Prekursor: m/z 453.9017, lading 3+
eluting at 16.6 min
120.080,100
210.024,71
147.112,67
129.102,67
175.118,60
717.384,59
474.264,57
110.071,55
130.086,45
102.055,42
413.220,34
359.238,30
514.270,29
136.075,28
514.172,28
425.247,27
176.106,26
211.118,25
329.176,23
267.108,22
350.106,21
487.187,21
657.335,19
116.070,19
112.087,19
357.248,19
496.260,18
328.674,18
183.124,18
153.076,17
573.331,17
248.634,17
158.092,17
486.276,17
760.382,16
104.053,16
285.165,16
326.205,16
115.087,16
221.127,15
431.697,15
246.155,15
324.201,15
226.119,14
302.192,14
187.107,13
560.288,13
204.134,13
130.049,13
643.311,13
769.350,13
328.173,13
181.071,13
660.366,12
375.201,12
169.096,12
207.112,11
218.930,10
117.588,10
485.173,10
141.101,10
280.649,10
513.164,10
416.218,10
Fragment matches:
m/z 175.118: y_1
m/z 246.155: y_2
m/z 359.238: y_3
m/z 474.264: y_4
m/z 573.331: y_5
m/z 660.366: y_6
m/z 717.384: y_7
m/z 285.165: b_3
m/z 413.220: b_4
m/z 207.112: b_4^2
m/z 514.270: b_5
m/z 643.311: b_6
m/z 158.092: y_1-NH3
m/z 211.118: b_2-NH3
m/z 496.260: b_5-H2O
m/z 248.634: b_5-H2O^2
m/z 769.350: b_8-H2O
m/z 486.276: a_5
m/z 102.055: imm E
m/z 112.087: imm R-NH3
Assignment: RAGQTEGSVDLAR (99%)
Matched intensity: 34%
Backbone bonds with an ion: 10 of 12
Observed mass: 1358.683 Da

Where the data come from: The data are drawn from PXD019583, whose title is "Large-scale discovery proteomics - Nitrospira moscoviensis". The sample is from Nitrospira moscoviensis. Sample details: run type: fraction series; strain: M-1; genome: NZ_CP011801.1; material: cells; medium: NOB mineral salts medium with nitrite; setting: membrane bioreactor, steady state; extract: soluble protein fraction, high pH reversed-phase fractionated; fraction: high pH fraction 2. Digestion: trypsin. Spectrometer: Q Exactive.